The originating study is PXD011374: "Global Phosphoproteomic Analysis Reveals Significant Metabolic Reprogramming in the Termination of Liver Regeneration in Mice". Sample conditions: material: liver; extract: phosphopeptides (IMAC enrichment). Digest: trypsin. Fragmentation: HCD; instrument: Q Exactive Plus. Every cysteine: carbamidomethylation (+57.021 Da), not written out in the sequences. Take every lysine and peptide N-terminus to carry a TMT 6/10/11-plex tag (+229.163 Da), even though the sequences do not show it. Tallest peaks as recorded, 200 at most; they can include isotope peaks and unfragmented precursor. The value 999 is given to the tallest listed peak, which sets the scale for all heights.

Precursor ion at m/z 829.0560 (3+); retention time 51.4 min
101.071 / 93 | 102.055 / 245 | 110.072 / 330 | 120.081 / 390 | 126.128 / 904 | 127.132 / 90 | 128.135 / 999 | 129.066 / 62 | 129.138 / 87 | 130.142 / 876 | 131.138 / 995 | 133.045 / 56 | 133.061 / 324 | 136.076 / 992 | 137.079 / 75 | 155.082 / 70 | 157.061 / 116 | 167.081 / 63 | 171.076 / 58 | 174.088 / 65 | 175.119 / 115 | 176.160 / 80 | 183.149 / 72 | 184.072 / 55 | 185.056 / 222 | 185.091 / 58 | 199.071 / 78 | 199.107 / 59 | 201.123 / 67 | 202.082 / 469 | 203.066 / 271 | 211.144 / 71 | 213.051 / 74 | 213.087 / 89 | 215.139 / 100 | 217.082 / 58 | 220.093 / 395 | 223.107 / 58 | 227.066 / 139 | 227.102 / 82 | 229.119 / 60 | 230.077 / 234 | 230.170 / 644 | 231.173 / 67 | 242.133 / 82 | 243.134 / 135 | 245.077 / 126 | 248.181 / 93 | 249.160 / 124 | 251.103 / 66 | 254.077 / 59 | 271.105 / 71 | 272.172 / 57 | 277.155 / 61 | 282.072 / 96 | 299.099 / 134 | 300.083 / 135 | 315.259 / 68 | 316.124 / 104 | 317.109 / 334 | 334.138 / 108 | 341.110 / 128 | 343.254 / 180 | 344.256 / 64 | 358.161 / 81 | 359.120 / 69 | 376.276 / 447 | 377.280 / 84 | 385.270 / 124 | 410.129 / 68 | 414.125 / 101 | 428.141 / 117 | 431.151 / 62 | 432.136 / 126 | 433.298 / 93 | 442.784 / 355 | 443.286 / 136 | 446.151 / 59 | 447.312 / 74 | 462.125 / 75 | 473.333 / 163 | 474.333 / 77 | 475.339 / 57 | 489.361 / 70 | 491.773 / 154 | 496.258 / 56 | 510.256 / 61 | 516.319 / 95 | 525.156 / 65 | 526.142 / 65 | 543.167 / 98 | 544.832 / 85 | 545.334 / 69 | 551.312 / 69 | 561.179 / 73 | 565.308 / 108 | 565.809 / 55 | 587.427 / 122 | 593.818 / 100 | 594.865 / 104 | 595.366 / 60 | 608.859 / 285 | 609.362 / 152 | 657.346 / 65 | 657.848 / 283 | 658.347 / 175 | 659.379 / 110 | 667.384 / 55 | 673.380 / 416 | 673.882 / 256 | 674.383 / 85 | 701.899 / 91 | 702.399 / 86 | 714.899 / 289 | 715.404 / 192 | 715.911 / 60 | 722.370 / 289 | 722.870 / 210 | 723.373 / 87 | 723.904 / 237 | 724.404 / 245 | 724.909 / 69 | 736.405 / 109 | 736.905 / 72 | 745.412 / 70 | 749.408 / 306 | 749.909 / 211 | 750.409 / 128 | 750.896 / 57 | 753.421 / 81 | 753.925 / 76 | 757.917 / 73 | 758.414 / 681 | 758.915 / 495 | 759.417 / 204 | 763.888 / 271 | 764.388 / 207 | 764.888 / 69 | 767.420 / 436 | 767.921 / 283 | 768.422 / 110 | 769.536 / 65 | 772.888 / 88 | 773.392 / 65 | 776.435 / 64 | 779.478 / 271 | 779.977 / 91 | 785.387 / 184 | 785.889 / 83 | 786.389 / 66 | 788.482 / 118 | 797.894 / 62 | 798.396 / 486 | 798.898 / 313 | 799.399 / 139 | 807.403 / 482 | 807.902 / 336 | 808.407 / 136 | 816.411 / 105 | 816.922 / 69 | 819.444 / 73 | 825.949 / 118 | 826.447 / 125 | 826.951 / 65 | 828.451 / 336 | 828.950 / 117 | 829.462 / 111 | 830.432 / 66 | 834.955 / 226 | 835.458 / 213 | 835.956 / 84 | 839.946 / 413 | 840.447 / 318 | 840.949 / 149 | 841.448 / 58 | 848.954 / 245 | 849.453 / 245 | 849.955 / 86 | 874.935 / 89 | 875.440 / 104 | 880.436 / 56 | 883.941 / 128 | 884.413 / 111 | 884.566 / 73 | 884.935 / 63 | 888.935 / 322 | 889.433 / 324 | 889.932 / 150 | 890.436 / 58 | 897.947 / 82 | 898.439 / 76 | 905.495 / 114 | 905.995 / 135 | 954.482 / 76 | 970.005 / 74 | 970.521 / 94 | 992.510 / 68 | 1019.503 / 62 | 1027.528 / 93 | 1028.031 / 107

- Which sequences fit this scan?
  KLS(+79.97)DFGQETSYIEDNSN (prob. 99%)

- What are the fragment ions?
  - 101.071: imm. Q
- 102.055: imm. E
- 120.081: imm. F
- 126.128: reporter ion
- 127.132: reporter ion
- 128.135: reporter ion
- 129.138: reporter ion
- 130.142: reporter ion
- 131.138: reporter ion
- 133.061: y1
- 136.076: imm. Y
- 137.079: imm. Y M+1
- 202.082: y2-H2O
- 203.066: y2-NH3
- 215.139: internal IE-CO
- 217.082: internal ED-CO
- 220.093: y2
- 223.107: internal SY-CO
- 227.066: internal ED-H2O
- 230.077: internal DN
- 230.170: intact tag
- 231.173: intact tag M+1
- 243.134: internal IE
- 245.077: internal ED
- 249.160: internal YI-CO
- 251.103: internal SY
- 277.155: internal YI
- 316.124: y3-H2O
- 317.109: y3-NH3
- 334.138: y3
- 341.110: internal EDN-H2O
- 358.161: internal IED
- 359.120: internal EDN
- 385.270: b3-H3PO4^2
- 431.151: y4-H2O
- 432.136: y4-NH3
- 442.784: b4-H3PO4^2
- 443.286: b4-H3PO4^2 M+1
- 446.151: internal EDNS
- 491.773: b4^2
- 516.319: b5-H3PO4^2
- 544.832: b6-H3PO4^2
- 545.334: b6-H3PO4^2 M+1
- 561.179: y5-NH3
- 565.308: b5^2
- 565.809: b5^2 M+1
- 587.427: b1
- 593.818: b6^2
- 608.859: b7-H3PO4^2
- 609.362: b7-H3PO4^2 M+1
- 657.848: b7^2
- 658.347: b7^2 M+1
- 673.380: b8-H3PO4^2
- 673.882: b8-H3PO4^2 M+1
- 674.383: b8-H3PO4^2 M+2
- 722.370: b8^2
- 722.870: b8^2 M+1
- 723.373: b8^2 M+2
- 723.904: b9-H3PO4^2
- 724.404: b9-H3PO4^2 M+1
- 724.909: b9-H3PO4^2 M+2
- 763.888: b9-H2O^2
- 764.388: b9-H2O^2 M+1
- 764.888: b9-H2O^2 M+2
- 767.420: b10-H3PO4^2
- 767.921: b10-H3PO4^2 M+1
- 768.422: b10-H3PO4^2 M+2
- 769.536: b3-H3PO4
- 772.888: b9^2
- 773.392: b9^2 M+1
- 807.403: b10-H2O^2
- 807.902: b10-H2O^2 M+1
- 808.407: b10-H2O^2 M+2
- 816.411: b10^2
- 848.954: b11-H3PO4^2
- 849.453: b11-H3PO4^2 M+1
- 849.955: b11-H3PO4^2 M+2
- 884.566: b4-H3PO4
- 888.935: b11-H2O^2
- 889.433: b11-H2O^2 M+1
- 889.932: b11-H2O^2 M+2
- 890.436: b11-H2O^2 M+3
- 897.947: b11^2
- 905.495: b12-H3PO4^2
- 905.995: b12-H3PO4^2 M+1
- 954.482: b12^2
- 1027.528: b14-H3PO4^2
- 1028.031: b14-H3PO4^2 M+1